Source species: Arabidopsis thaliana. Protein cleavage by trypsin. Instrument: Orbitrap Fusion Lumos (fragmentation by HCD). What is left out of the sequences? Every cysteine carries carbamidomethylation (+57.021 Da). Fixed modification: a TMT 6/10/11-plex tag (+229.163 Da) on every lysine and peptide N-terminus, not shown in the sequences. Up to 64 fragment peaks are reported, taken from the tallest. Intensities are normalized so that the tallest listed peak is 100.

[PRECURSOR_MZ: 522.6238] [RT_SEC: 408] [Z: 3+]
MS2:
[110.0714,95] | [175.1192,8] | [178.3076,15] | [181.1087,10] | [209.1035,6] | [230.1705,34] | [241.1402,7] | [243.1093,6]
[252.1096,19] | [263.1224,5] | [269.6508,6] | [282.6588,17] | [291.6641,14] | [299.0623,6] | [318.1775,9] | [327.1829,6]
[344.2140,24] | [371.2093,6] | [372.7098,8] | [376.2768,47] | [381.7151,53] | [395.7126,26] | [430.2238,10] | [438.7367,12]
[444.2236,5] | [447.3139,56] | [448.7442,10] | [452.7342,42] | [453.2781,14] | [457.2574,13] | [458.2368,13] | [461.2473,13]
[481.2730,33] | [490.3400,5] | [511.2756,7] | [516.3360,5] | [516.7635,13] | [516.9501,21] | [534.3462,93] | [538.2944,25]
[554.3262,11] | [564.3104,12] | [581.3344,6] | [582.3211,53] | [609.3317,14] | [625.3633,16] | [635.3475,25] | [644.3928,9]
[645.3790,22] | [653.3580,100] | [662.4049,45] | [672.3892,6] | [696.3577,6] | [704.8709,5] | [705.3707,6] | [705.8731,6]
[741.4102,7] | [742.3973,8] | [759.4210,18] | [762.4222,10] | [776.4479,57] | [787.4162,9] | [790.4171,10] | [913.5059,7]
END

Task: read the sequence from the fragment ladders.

Precursor: m/z 522.6238; charge: 3+; neutral mass: 1564.850 Da.

y ions in order from the C-terminus, measured from water plus a proton (19.018):
y1 376.2768: +357.2590 = K(+229.16)
y2 447.3139: +71.0371 = A
y3 534.3462: +87.0323 = S
y4 662.4049: +128.0587 = Q
y5 776.4479: +114.0430 = N
y6 913.5059: +137.0580 = H
Last y ion to whole peptide (MH+): 652.35 = an unassigned stretch

b series, read from the N-terminus, beginning at a proton (1.007):
b1 344.2140: +343.2067 = N with the terminal +229.16
b2 481.2730: +137.0590 = H
b3 582.3211: +101.0481 = T
b4 653.3580: +71.0369 = A
b5 790.4171: +137.0591 = H

The match is the peptide NHTAHNQSAK. Its calculated mass is 1564.848 Da.

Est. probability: 99%
Labelled peaks: 653.3580 is b4 | 110.0714 is immonium H | 534.3462 is y3 | 776.4479 is y5 | 447.3139 is y2 | 582.3211 is b3 | 376.2768 is y1 | 662.4049 is y4 | 452.7342 is b6²⁺ | 230.1705 is whole tag | 481.2730 is b2 | 395.7126 is b5²⁺ | 635.3475 is b4-H2O | 344.2140 is b1 | 645.3790 is y4-NH3 | 516.9501 is parent-NH3³⁺ | 252.1096 is int. HN | 759.4210 is y5-NH3 | 282.6588 is b3-H2O²⁺ | 625.3633 is a4 | 453.2781 is a2 | 291.6641 is b3²⁺ | 457.2574 is y6²⁺ | 516.7635 is b7²⁺ | 564.3104 is b3-H2O | 554.3262 is a3 | 790.4171 is b5 | 181.1087 is int. AH-CO | 762.4222 is a5 | 448.7442 is y6-NH3²⁺ | 318.1775 is b4-H2O²⁺ | 644.3928 is y4-H2O | 241.1402 is b2²⁺ | 913.5059 is y6 | 209.1035 is int. AH | 243.1093 is int. NQ | 327.1829 is b4²⁺ | 516.3360 is y3-H2O | 444.2236 is b6-NH3²⁺